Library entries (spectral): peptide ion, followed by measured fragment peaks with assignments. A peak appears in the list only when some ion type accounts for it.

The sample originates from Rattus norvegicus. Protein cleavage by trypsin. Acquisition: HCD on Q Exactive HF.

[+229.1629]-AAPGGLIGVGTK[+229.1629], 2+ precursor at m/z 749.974
230.171 (100) (tag ion)
273.213 (10) (a1)
301.207 (29) (b1)
344.250 (15) (a2)
372.244 (63) (b2)
376.276 (82) (y1)
477.326 (7) (y2)
534.345 (22) (y3)
599.871 (7) (y11++)
690.437 (29) (y5)
696.420 (10) (b6)
740.966 (7) (parent-H2O++)
809.508 (8) (b7)
1127.703 (39) (y10)
1198.739 (7) (y11)
Reliability: 99%